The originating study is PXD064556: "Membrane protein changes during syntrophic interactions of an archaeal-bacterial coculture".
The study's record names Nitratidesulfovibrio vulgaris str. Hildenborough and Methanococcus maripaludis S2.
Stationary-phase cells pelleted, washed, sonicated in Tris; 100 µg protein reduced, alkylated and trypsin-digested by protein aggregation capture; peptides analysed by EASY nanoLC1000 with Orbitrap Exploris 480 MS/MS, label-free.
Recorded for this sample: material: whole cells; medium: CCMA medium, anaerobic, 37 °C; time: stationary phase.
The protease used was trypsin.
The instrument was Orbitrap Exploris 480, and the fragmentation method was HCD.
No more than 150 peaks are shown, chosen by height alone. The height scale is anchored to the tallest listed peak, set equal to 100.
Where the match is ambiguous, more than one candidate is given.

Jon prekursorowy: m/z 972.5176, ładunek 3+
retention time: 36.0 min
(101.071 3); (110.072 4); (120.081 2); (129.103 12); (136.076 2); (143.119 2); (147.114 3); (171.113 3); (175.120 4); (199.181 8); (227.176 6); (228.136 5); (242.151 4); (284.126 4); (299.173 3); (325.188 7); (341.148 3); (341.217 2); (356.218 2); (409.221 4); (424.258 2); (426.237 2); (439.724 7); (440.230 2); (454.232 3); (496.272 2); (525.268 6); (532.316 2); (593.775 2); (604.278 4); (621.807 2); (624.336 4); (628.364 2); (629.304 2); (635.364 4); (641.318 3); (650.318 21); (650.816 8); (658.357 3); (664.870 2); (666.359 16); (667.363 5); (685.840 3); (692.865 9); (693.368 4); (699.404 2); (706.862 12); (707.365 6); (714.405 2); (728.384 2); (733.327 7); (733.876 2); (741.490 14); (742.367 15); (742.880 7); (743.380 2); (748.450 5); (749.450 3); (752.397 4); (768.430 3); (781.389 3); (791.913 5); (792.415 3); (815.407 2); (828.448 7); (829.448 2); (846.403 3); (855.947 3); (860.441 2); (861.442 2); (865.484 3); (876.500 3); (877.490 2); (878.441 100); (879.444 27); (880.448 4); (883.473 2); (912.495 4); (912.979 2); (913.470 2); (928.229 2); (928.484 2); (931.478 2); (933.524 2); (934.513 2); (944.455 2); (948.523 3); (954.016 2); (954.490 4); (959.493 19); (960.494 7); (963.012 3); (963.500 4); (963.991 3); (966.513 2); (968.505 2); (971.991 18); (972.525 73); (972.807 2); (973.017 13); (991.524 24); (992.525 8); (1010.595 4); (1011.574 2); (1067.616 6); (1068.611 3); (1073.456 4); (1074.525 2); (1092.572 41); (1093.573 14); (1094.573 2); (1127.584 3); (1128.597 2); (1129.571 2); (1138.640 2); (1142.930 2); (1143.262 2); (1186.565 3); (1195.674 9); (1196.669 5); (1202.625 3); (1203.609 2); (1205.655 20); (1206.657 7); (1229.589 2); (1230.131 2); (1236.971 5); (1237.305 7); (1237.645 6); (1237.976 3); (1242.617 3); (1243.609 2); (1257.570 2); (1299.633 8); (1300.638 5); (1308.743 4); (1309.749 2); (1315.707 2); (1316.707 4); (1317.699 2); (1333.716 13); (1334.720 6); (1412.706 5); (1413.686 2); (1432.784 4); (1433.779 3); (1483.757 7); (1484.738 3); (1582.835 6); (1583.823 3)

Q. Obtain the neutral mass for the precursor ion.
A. Taking the proton mass 1.00728 off the m/z and then multiplying by 3 gives 2914.531 Da.

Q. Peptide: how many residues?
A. Its length is 28 residues.

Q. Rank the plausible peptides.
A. LIESGKAEMPADGLAVQLTLPDGTVYAR
P(correct): 99%
Also possible: none in contention

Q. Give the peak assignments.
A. 101.071 imm(Q); 136.076 imm(Y); 143.119 int(GL-CO); 171.113 int(GL); 175.120 y1+; 199.181 a2+; 227.176 b2+; 228.136 int(VQ); 242.151 int(QL); 284.126 int(PAD); 299.173 int(AVQ); 341.148 int(PADG); 341.217 int(VQL); 356.218 b3+; 409.221 y3+; 439.724 y8++; 440.230 y8++ isotope; 454.232 int(PADGL); 496.272 y9++; 525.268 int(PADGLA); 621.807 b12++; 628.364 b6+; 641.318 b13-H2O++; 650.318 b13++; 650.816 b13++ isotope; 658.357 y12-H2O++; 666.359 y6+; 667.363 y6+ isotope; 699.404 b7+; 706.862 b14++; 707.365 b14++ isotope; 733.876 b15-NH3++; 781.389 y7+; 791.913 b16++; 792.415 b16++ isotope; 828.448 b8+; 829.448 b8+ isotope; 855.947 b17++; 860.441 y8-H2O+; 878.441 y8+; 879.444 y8+ isotope; 880.448 y8+ 2nd isotope; 912.495 b18++; 954.016 b19-H2O++; 954.490 b19-NH3++; 959.493 b9+; 960.494 b9+ isotope; 963.012 b19++; 966.513 precursor-H2O+++; 991.524 y9+; 992.525 y9+ isotope; 1092.572 y10+; 1093.573 y10+ isotope; 1094.573 y10+ 2nd isotope; 1127.584 b11+; 1128.597 b11+ isotope; 1205.655 y11+; 1206.657 y11+ isotope; 1242.617 b12+; 1299.633 b13+; 1300.638 b13+ isotope; 1315.707 y12-H2O+; 1316.707 y12-NH3+; 1333.716 y12+; 1334.720 y12+ isotope; 1412.706 b14+; 1432.784 y13+; 1433.779 y13+ isotope; 1483.757 b15+; 1582.835 b16+
Looks chimeric with: MKVYLIGAGPGDPGLLTLK/2 at m/z 972.06, with 147.114 y1+; 635.364 b5+; 741.490 y7+; 748.450 b6+; 876.500 b8+; 933.524 b9+; 1010.595 y10+; 1067.616 y11+; 1195.674 y13+; 1202.625 b12+